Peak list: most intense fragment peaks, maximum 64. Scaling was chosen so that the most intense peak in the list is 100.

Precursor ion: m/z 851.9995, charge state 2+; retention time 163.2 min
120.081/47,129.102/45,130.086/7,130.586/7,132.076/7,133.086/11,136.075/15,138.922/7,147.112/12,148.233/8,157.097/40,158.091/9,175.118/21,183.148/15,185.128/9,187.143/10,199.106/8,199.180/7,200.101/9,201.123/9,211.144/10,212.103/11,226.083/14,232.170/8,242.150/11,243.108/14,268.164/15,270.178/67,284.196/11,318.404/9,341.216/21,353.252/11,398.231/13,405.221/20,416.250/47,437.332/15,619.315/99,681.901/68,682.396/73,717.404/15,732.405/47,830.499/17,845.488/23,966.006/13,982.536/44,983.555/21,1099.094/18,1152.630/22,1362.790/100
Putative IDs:
1. [Carbamyl]-LLAPLGLHLLPYSPR [confident]
PTMs: carbamylation on the N-terminus
Elemental formula: C81H131N21O19
Theoretical neutral mass: 1701.9930 Da
Precursor error: -5.0 ppm
Intensity explained: 60%
Backbone bonds with an ion: 9 of 14
Measured neutral mass: 1701.984 Da
Order not shown by the fragments: P4-L5, G6-L7, P11-P14
Peak assignments:
120.081/47 ?,129.102/45 a1,130.086/7 ?,130.586/7 ?,132.076/7 ?,133.086/11 ?,136.075/15 immonium Y,138.922/7 ?,147.112/12 ?,148.233/8 ?,157.097/40 b1,158.091/9 y1-NH3,175.118/21 y1,183.148/15 internal PL-CO,185.128/9 internal LA,187.143/10 ?,199.106/8 ?,199.180/7 ?,200.101/9 ?,201.123/9 ?,211.144/10 internal PL,212.103/11 ?,226.083/14 ?,232.170/8 ?,242.150/11 ?,243.108/14 ?,268.164/15 internal PLG,270.178/67 b2,284.196/11 internal LGL,318.404/9 ?,341.216/21 b3,353.252/11 ?,398.231/13 ?,405.221/20 ?,416.250/47 ?,437.332/15 ?,619.315/99 y5,681.901/68 y12++,682.396/73 ?,717.404/15 y13++,732.405/47 y6,830.499/17 ?,845.488/23 y7,966.006/13 ?,982.536/44 y8,983.555/21 ?,1099.094/18 ?,1152.630/22 y10,1362.790/100 y12

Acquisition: The sample originates from Homo sapiens. The digesting enzyme was trypsin. Peptide fragmentation: HCD.